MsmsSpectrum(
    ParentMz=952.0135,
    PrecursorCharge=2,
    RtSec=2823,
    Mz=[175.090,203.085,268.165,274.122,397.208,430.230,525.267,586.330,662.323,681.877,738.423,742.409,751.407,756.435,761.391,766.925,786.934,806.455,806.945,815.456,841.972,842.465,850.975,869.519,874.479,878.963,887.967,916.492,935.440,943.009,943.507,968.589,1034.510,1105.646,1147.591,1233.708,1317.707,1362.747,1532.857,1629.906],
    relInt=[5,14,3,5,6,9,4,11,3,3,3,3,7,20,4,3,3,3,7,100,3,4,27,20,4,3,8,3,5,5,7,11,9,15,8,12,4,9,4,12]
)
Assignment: AMAPGLEQHVIGIRPGEK, 0.99
Modified residues: none
Theoretical neutral mass: 1902.0146 Da
Matched intensity: 93%
Cleavages seen: 14 of 17
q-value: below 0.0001
Protein: Polysaccharide biosynthesis protein CapD (Pden_0093, A1AY66)
Position in protein: 239-256
Species: Paracoccus denitrificans
Precursor neutral mass: 1902.012 Da
Residues whose order the peaks leave open: G12-I13, P15-E17
Matched peaks:
| m/z | ion |
|---|---|
| 815.456 | y15 2+ |
| 850.975 | y16 2+ |
| 756.435 | y7 |
| 869.519 | y8 |
| 1105.646 | y10 |
| 203.085 | b2 |
| 1629.906 | y15 |
| 1233.708 | y11 |
| 968.589 | y9 |
| 586.330 | y5 |
| 430.230 | y4 |
| 1362.747 | y12 |
| 1034.510 | b10 |
| 1147.591 | b11 |
| 806.945 | y15-NH3 2+ |
| 943.507 | p-NH3 2+ |
| 397.208 | int(PGLE) |
| 935.440 | b9 |
| 943.009 | p-H2O 2+ |
| 175.090 | a2 |
| 274.122 | b3 |
| 1317.707 | b13 |
| 525.267 | int(PGLEQ) |
| 842.465 | y16-NH3 2+ |
| 1532.857 | y14 |
| 662.323 | int(PGLEQH) |
| 806.455 | y15-H2O 2+ |
| 841.972 | y16-H2O 2+ |
| 916.492 | y17 2+ |
| 681.877 | y12 2+ |
| 766.925 | y14 2+ |
| 738.423 | y13 2+ |
| 268.165 | int(PGL) |
| 878.963 | b17 2+ |

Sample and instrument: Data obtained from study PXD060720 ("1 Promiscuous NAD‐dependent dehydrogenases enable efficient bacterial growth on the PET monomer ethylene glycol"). Sample species: Paracoccus denitrificans SD1. Experimental condition: material: cells. Digestion was done with trypsin. MS instrument: Orbitrap Exploris 480 | fragmentation: HCD.